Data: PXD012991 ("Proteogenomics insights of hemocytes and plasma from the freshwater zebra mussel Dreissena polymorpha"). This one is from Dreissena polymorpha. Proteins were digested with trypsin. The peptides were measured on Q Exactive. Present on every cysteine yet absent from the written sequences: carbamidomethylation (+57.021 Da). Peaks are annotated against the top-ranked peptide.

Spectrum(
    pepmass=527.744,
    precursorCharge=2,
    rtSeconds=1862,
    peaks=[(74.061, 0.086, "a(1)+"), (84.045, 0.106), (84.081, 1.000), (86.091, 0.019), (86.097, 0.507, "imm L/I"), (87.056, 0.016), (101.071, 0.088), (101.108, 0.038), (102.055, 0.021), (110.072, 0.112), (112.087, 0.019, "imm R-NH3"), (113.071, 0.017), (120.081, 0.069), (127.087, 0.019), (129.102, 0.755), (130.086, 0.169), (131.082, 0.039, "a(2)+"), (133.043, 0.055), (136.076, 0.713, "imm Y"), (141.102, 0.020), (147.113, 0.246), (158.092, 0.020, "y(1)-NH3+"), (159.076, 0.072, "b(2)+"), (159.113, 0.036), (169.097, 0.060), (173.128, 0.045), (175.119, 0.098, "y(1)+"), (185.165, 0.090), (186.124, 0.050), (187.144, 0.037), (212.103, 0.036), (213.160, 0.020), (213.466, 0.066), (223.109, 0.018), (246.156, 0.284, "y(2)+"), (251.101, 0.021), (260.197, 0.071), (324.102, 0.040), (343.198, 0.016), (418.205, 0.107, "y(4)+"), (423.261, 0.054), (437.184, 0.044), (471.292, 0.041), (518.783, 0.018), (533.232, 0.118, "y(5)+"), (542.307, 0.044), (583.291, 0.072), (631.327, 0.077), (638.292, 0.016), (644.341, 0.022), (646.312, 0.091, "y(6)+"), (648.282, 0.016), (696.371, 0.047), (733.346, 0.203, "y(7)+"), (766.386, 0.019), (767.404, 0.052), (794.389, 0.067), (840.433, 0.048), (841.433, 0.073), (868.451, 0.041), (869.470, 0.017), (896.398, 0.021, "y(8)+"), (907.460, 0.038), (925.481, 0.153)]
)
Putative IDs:
1) TGYSIDGDAR, probability 0.99
Modified residues: none
Molecular formula: C43H67N13O18
Monoisotopic mass: 1053.4727 Da